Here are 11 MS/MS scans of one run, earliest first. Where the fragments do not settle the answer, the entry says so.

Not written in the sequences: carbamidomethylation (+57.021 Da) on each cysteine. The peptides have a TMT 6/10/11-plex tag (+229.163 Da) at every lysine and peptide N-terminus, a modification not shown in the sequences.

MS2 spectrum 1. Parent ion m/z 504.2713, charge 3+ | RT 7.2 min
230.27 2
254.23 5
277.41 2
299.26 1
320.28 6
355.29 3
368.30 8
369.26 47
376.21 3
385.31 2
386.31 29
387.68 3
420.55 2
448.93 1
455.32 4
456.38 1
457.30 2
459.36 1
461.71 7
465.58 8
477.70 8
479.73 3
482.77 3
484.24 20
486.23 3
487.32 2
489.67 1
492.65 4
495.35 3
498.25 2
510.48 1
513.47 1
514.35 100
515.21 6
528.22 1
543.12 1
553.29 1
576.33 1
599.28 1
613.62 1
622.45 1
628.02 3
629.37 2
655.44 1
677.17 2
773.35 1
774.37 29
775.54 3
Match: SS[Phospho]PRPTAEK, good or S[Phospho]SPRPTAEK, speculative
The site of the modification is ambiguous.
Elemental formula: C56[13C]8H110N15[15N]2O22P
Source protein: AF4/FMR2 family member 4 (AFF4, Q9UHB7)
Order not fixed by the main ion series: S1-S2, P3-R4, P5-E8
Peak annotations (top candidate): 320.28 b4-98(2+), 369.26 b4(2+), 376.21 y1, 386.31 b2-98, 387.68 y5(2+), 484.24 b2, 514.35 y7(2+), 774.37 y5, 775.54 y5 M+1

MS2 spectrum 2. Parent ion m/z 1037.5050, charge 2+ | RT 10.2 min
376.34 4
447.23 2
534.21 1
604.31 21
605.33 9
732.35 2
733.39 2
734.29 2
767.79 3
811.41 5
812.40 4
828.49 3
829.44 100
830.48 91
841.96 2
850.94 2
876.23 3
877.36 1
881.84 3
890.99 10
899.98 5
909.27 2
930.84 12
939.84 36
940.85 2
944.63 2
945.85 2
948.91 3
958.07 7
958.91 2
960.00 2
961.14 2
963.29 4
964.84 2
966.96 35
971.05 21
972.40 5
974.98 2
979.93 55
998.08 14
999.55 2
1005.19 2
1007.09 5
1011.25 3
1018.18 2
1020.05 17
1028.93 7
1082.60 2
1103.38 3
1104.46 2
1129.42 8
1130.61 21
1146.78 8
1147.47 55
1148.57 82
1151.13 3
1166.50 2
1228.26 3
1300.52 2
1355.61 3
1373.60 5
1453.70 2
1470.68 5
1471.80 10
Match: SATDGNTST[Phospho]TPPTSAK, tentative or SATDGNTSTT[Phospho]PPTSAK, speculative or SATDGNTS[Phospho]TTPPTSAK, speculative
The site of the modification is ambiguous.
Source protein: Cullin-4B (CUL4B, Q13620)
Peak annotations (top candidate): 376.34 y1, 604.31 b4, 605.33 b4 M+1, 732.35 y5, 811.41 y6-18, 829.44 y6, 876.23 b7, 877.36 b7 M+1, 930.84 y7, 963.29 b8, 1147.47 b10-98, 1453.70 y12-17, 1470.68 y12

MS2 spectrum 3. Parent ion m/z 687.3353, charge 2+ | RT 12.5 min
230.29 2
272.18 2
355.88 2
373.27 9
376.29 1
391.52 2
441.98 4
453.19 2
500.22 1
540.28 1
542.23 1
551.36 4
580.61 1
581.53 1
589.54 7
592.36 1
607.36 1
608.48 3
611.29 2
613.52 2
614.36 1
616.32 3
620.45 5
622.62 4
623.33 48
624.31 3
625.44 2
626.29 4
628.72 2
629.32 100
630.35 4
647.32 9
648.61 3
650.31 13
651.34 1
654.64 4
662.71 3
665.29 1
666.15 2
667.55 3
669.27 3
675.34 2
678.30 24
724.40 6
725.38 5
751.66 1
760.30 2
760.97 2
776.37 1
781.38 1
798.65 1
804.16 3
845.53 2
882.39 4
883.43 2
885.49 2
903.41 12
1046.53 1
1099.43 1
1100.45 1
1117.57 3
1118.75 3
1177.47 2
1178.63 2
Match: GTYVPSS[Phospho]PTR, good
Elemental formula: C54[13C]4H94N14[15N]O21P
Source protein: WD repeat domain phosphoinositide-interacting protein 2 (WIPI2, Q9Y4P8)
Order not fixed by the main ion series: G1-Y3, P5-S7, P8-R10
Peak annotations: 373.27 y3, 551.36 b3, 622.62 a4, 626.29 y6-98, 650.31 b4, 651.34 b4 M+1, 678.30 p-18(2+), 724.40 y6, 903.41 b7-98

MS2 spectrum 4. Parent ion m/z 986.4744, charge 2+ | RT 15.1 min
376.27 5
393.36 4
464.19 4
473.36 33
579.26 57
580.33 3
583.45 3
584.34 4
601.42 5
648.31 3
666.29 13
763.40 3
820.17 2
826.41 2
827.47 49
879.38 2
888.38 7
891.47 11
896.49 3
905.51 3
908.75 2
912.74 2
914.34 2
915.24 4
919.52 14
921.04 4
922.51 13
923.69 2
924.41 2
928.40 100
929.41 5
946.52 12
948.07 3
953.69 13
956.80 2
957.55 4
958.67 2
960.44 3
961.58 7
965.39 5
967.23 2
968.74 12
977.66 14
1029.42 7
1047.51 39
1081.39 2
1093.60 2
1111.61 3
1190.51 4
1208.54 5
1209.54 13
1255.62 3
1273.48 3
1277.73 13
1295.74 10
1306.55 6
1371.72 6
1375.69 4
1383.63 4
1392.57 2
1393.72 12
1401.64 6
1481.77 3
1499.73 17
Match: YADSPGASS[Phospho]PEQPK, fair or YADSPGAS[Phospho]SPEQPK, speculative
The site of the modification is ambiguous.
Source protein: ETS-related transcription factor Elf-1 (ELF1, P32519)
Peak annotations (top candidate): 376.27 y1, 393.36 b1, 464.19 b2, 473.36 y2, 579.26 b3, 580.33 b3 M+1, 583.45 y3-18, 584.34 y3-17, 601.42 y3, 666.29 b4, 763.40 b5, 827.47 y5, 891.47 b7, 896.49 y6-98, 960.44 b8-18, 977.66 p-18(2+), 1047.51 b9-98, 1111.61 y9-98, 1208.54 y10-98, 1209.54 y9, 1273.48 b11-98, 1295.74 y11-98, 1306.55 y10, 1375.69 y11-18, 1393.72 y11, 1401.64 b12-98, 1481.77 y13-98, 1499.73 b12

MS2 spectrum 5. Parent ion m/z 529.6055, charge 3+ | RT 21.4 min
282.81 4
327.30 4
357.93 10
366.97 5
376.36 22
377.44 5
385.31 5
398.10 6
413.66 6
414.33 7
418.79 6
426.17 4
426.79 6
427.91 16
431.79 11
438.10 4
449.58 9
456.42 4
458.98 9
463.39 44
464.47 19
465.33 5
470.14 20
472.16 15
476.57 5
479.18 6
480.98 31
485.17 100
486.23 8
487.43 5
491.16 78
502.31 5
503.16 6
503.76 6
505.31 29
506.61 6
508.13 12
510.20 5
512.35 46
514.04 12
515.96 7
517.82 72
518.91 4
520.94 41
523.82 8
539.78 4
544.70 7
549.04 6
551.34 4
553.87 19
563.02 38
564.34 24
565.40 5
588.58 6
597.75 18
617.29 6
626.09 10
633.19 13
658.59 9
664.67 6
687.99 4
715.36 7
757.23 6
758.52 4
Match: ELTDS[Phospho]PATSK, fair or ELT[Phospho]DSPATSK, speculative
The site of the modification is ambiguous.
Source protein: Zinc finger homeobox protein 3 (ZFHX3, Q15911)
Peak annotations (top candidate): 357.93 y5-18(2+), 376.36 y1, 377.44 y1 M+1, 427.91 b6-98(2+), 458.98 y7-98(2+), 463.39 y2, 472.16 b2, 508.13 y7(2+), 512.35 b7(2+), 514.04 b8-98(2+), 553.87 b8-18(2+), 563.02 b8(2+), 564.34 y3, 565.40 y3 M+1

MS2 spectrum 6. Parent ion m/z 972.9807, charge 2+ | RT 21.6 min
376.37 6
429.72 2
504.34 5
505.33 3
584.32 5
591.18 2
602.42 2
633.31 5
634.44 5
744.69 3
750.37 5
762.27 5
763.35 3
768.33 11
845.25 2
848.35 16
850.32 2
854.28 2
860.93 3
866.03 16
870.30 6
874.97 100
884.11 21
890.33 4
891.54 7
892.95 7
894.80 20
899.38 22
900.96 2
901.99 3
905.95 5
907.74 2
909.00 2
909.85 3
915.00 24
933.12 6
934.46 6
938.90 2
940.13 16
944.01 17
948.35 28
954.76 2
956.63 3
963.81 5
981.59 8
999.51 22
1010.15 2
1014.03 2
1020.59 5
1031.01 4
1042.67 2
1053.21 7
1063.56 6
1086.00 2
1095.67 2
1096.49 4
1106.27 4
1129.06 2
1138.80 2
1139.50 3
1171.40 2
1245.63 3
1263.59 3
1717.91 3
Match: ERSPS[Phospho]PPTIQS[Phospho]K, speculative or ERS[Phospho]PSPPTIQS[Phospho]K, speculative or ERS[Phospho]PS[Phospho]PPTIQSK, speculative or ERSPS[Phospho]PPT[Phospho]IQSK, speculative
The site of the modification is ambiguous.
Source protein: Genetic suppressor element 1 (GSE1, Q14687)
Peak annotations (top candidate): 376.37 y1, 584.32 b3-18, 602.42 b3, 768.33 b5-98, 848.35 b5-18, 981.59 y7-98, 1063.56 b8-98, 1245.63 y9-98

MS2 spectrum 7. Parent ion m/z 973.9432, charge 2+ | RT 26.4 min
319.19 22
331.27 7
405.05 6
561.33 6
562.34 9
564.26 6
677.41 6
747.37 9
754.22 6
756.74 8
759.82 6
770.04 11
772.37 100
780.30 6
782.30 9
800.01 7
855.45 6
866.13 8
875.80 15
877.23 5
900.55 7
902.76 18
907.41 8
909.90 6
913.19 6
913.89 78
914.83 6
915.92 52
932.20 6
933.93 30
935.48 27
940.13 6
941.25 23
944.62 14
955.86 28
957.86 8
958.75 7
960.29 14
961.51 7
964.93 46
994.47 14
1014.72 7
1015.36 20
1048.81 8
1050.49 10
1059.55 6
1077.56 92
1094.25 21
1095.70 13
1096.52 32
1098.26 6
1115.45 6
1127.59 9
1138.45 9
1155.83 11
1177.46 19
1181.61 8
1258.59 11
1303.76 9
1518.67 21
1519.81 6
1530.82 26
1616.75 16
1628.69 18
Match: TPMYGSQT[Phospho]PLQDGSR, firm
Elemental formula: C76[13C]4H129N21[15N]O30PS
Source protein: Transcription elongation factor SPT5 (SUPT5H, O00267)
Order not fixed by the main ion series: P2-Q7, P9-L10, Q11-D12, G13-R15
Peak annotations: 319.19 y3, 331.27 b1, 562.34 y5, 564.26 y11-98(2+), 759.82 y14-98(2+), 772.37 y7, 800.01 y14-18(2+), 855.45 y8-98, 935.48 y8-18, 964.93 p-18(2+), 994.47 b7, 1077.56 b8-98, 1127.59 y11-98, 1518.67 y14-98, 1519.81 y14-98 M+1, 1530.82 b12-98, 1616.75 y14, 1628.69 b12

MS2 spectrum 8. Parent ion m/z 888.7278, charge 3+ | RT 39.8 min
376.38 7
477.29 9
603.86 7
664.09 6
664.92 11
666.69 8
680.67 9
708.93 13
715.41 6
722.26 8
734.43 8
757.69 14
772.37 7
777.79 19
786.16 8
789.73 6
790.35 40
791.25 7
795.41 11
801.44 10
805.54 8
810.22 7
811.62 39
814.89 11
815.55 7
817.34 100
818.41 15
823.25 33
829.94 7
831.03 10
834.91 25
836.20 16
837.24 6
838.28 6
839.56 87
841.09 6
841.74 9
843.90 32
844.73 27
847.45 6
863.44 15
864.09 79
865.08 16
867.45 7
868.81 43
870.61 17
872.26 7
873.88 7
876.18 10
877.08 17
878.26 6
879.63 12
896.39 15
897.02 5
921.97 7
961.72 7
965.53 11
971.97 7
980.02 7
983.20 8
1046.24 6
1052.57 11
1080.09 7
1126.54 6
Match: HNSNITSS[Phospho]PLS[Phospho]GDENNMTK, good
Elemental formula: C97[13C]8H174N28[15N]2O44P2S
Source protein: Rho GTPase-activating protein 11A (ARHGAP11A, Q6P4F7)
Order not fixed by the main ion series: H1-I5, S7-S8, P9-L10, S11-D13, E14-N15, N16-M17
Peak annotations: 376.38 y1, 477.29 y2, 603.86 y9-98(2+), 680.67 b10(2+), 715.41 b11-98(2+), 722.26 y4, 757.69 y11(2+), 795.41 b5, 801.44 b13-98(2+), 836.20 y5 or y13-98(2+), 896.39 b6, 965.53 y6, 971.97 b15(2+), 980.02 b16-98(2+), 1052.57 b8-98

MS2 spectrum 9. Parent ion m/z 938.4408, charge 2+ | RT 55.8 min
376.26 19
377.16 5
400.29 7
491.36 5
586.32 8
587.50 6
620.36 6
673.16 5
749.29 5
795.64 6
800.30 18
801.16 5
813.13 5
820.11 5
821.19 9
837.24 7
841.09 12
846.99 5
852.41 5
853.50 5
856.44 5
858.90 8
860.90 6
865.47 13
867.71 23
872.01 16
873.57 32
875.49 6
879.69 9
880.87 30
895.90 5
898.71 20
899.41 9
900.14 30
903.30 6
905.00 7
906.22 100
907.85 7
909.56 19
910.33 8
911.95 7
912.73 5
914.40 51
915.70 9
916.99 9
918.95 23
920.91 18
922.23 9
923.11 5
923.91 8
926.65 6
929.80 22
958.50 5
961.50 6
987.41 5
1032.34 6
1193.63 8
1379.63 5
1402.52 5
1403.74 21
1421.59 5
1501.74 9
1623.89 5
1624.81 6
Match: GLWSTDS[Phospho]AEEDK, tentative or GLWST[Phospho]DSAEEDK, speculative or GLWS[Phospho]TDSAEEDK, speculative
The site of the modification is ambiguous.
Source protein: M-phase phosphoprotein 8 (MPHOSPH8, Q99549)
Peak annotations (top candidate): 376.26 y1, 377.16 y1 M+1, 400.29 b2, 491.36 y2, 586.32 b3, 620.36 y3, 749.29 y4, 795.64 y11(2+), 958.50 b7-98, 987.41 y6, 1402.52 b11-98

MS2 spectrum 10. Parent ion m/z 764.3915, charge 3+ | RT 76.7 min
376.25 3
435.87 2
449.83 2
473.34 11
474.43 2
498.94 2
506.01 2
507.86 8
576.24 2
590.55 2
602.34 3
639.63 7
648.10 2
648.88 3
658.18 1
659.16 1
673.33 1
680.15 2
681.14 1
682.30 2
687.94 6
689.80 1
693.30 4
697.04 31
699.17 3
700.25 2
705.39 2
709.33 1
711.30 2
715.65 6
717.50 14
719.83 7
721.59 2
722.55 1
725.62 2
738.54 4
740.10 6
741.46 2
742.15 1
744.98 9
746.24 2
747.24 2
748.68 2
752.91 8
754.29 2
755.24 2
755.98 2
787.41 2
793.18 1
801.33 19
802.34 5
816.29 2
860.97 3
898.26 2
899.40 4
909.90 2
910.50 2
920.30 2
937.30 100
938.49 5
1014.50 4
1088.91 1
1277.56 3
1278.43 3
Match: DYPLT[Phospho]PPPSPTVDEPK, good or DY[Phospho]PLTPPPSPTVDEPK, speculative or DYPLTPPPS[Phospho]PTVDEPK, speculative
The site of the modification is ambiguous.
Elemental formula: C96[13C]8H162N19[15N]2O34P
Source protein: Intermembrane lipid transfer protein VPS13D (VPS13D, Q5THJ4)
Order not fixed by the main ion series: D1-T5, P6-S9, P10-V12
Peak annotations (top candidate): 376.25 y1, 473.34 y2, 474.43 y2 M+1, 507.86 y7(2+), 602.34 y3, 697.04 y11(2+), 717.50 y4, 801.33 b5-98, 802.34 b5-98 M+1, 860.97 b14-98(2+), 899.40 b5, 1014.50 y7, 1277.56 b9, 1278.43 b9 M+1

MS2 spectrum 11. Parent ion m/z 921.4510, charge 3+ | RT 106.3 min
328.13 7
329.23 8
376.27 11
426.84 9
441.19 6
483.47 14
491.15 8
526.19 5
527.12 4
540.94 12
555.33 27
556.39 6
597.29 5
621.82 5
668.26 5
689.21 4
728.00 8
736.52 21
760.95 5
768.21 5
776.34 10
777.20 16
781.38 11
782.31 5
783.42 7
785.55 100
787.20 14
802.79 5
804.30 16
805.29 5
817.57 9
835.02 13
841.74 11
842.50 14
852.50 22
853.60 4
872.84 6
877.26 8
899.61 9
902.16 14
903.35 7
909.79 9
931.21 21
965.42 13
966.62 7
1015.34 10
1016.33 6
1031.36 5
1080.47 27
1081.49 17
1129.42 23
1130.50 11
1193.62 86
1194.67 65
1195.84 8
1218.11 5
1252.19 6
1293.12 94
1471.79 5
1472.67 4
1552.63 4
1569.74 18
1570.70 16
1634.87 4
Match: VPEPEALDLPDDLNLDS[Phospho]EDK, firm
Elemental formula: C111[13C]8H191N24[15N]2O46P
Source protein: Midasin (MDN1, Q9NU22)
Order not fixed by the main ion series: P2-E3, P4-E5, P10-D12, S17-E18
Peak annotations: 329.23 b1, 376.27 y1, 426.84 b6(2+), 483.47 b7(2+), 491.15 y2, 540.94 b8(2+), 555.33 b3, 556.39 b3 M+1, 621.82 y8(2+), 689.21 y4-98, 728.00 y10-18(2+), 736.52 y11-98(2+) or y10(2+), 760.95 b12(2+), 776.34 y11-18(2+), 781.38 b5, 782.31 b5 M+1, 785.55 y11(2+), 787.20 y4, 804.30 y5-98, 805.29 y5-98 M+1, 817.57 b13(2+), 841.74 y12(2+), 852.50 b6, 853.60 b6 M+1, 899.61 y13(2+), 902.16 y5, 903.35 y5 M+1, 931.21 b15(2+), 965.42 b7, 966.62 b7 M+1, 1015.34 y6, 1016.33 y6 M+1, 1031.36 y7-98, 1080.47 b8, 1081.49 b8 M+1, 1129.42 y7, 1130.50 y7 M+1, 1193.62 b9, 1194.67 b9 M+1, 1471.79 y11-98, 1552.63 y11-17, 1569.74 y11, 1570.70 y11 M+1

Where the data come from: Sample species: Homo sapiens. Sample details: strain: HEK293T; material: cells; extract: phosphopeptide enrichment (Fe-NTA); fraction: 4. For digestion, trypsin was used. Fragmentation by CID; spectra measured on Orbitrap Fusion Lumos. Expect fragment mass errors of up to 0.5 m/z.